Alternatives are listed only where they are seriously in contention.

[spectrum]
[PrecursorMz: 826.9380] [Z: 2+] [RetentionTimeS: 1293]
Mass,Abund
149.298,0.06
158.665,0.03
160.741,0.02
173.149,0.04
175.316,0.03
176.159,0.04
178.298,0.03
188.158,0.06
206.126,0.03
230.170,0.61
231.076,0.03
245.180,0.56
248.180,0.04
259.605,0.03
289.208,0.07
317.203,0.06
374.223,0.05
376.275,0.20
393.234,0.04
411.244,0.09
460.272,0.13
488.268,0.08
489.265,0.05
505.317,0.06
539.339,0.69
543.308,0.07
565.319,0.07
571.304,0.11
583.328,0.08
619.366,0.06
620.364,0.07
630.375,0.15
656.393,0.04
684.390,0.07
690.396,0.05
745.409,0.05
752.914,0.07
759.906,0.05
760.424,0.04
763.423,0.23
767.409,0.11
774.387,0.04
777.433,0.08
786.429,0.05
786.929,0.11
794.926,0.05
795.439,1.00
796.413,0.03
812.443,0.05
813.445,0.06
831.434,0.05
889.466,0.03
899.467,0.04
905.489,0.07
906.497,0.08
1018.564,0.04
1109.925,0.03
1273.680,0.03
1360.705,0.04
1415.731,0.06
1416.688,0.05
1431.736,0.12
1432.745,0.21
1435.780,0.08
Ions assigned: 230.170 (tag ion), 289.208 (a1), 317.203 (b1), 374.223 (b2), 376.275 (y1), 460.272 (a3), 488.268 (b3), 505.317 (y2), 571.304 (b4-CH4SO), 619.366 (y3), 684.390 (b5-CH4SO), 690.396 (y4), 777.433 (y5), 812.443 (b6-CH4SO), 905.489 (y6), 906.497 (y6 isotope), 1018.564 (y7)
What it could be:
1. [TMT6plex]-SGNM[Oxidation]IQSANEK[TMT6plex] - fairly high
Formula: C62[13C]8H119N17[15N]2O24S
Precursor mass error: +0.6 ppm
Matched intensity: 27%
Backbone bonds with an ion: 10 of 10
Source protein: CLIP-associating protein 1 (Clasp1, Q80TV8)
Location: 229-239
Taxon: Mus musculus
Neutral mass: 1651.861 Da

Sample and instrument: Organisms in this study: Homo sapiens and Mus musculus. Lysis, reduction/alkylation, SP3 trypsin digestion, TMT isobaric labelling, pooling, offline high pH reversed-phase fractionation; nanoLC C18 with DDA on Orbitrap Fusion Lumos, positive mode. Experimental condition: method: TMT isobaric labelling, high pH reversed-phase fractionation, nanoLC-MS/MS DDA; fraction: fraction 10. Cleaved with trypsin. The fragmentation method was HCD.